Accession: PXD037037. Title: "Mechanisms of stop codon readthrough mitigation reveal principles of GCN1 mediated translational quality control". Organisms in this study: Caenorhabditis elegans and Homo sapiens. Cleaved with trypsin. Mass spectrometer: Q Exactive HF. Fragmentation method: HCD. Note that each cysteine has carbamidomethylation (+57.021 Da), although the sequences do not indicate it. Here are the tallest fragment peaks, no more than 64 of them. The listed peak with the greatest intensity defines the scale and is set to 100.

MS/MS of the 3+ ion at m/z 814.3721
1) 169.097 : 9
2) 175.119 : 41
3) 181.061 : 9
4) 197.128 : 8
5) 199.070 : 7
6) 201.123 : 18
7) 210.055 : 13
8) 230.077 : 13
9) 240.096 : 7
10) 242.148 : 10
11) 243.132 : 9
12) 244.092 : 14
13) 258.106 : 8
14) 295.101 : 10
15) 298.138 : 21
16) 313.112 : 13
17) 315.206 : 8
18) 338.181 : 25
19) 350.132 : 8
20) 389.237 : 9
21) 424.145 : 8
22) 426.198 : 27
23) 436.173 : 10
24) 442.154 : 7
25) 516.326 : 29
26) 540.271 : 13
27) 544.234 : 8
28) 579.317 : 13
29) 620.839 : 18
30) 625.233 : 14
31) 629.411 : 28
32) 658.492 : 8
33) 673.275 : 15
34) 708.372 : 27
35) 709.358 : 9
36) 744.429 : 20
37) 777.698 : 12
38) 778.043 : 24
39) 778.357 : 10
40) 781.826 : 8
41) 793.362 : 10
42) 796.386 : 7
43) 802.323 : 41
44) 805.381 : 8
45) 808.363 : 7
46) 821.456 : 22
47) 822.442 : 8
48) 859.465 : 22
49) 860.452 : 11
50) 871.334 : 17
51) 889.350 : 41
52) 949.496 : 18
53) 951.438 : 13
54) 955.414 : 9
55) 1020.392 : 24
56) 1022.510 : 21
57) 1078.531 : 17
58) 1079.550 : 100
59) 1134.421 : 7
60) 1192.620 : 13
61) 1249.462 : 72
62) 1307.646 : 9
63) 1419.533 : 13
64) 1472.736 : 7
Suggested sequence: REEEEESMNDIGYDDLGGVRK (confident)
PTMs: none
Chemical formula: C99H157N29O41S
Calculated monoisotopic mass: 2440.0812 Da
Share of listed intensity explained: 49%
Cleavages seen: 13 of 20
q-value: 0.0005
Protein match: Transitional endoplasmic reticulum ATPase homolog 1 (cdc-48.1, P54811)
Marked peaks:
1) 169.097 : 9 [?]
2) 175.119 : 41 [?]
3) 181.061 : 9 [?]
4) 197.128 : 8 [?]
5) 199.070 : 7 [?]
6) 201.123 : 18 [?]
7) 210.055 : 13 [?]
8) 230.077 : 13 [internal ND]
9) 240.096 : 7 [?]
10) 242.148 : 10 [?]
11) 243.132 : 9 [?]
12) 244.092 : 14 [?]
13) 258.106 : 8 [?]
14) 295.101 : 10 [?]
15) 298.138 : 21 [?]
16) 313.112 : 13 [?]
17) 315.206 : 8 [y6^2]
18) 338.181 : 25 [?]
19) 350.132 : 8 [?]
20) 389.237 : 9 [?]
21) 424.145 : 8 [?]
22) 426.198 : 27 [?]
23) 436.173 : 10 [b7-H2O^2]
24) 442.154 : 7 [?]
25) 516.326 : 29 [y5]
26) 540.271 : 13 [y10^2]
27) 544.234 : 8 [b4]
28) 579.317 : 13 [?]
29) 620.839 : 18 [?]
30) 625.233 : 14 [b10^2]
31) 629.411 : 28 [y6]
32) 658.492 : 8 [?]
33) 673.275 : 15 [b5]
34) 708.372 : 27 [?]
35) 709.358 : 9 [?]
36) 744.429 : 20 [y7]
37) 777.698 : 12 [?]
38) 778.043 : 24 [?]
39) 778.357 : 10 [?]
40) 781.826 : 8 [?]
41) 793.362 : 10 [?]
42) 796.386 : 7 [?]
43) 802.323 : 41 [b6]
44) 805.381 : 8 [?]
45) 808.363 : 7 [p-H2O^3]
46) 821.456 : 22 [?]
47) 822.442 : 8 [?]
48) 859.465 : 22 [y8]
49) 860.452 : 11 [?]
50) 871.334 : 17 [b7-H2O]
51) 889.350 : 41 [b7]
52) 949.496 : 18 [?]
53) 951.438 : 13 [?]
54) 955.414 : 9 [?]
55) 1020.392 : 24 [b8]
56) 1022.510 : 21 [y9]
57) 1078.531 : 17 [?]
58) 1079.550 : 100 [y10]
59) 1134.421 : 7 [b9]
60) 1192.620 : 13 [y11]
61) 1249.462 : 72 [b10]
62) 1307.646 : 9 [y12]
63) 1419.533 : 13 [?]
64) 1472.736 : 7 [?]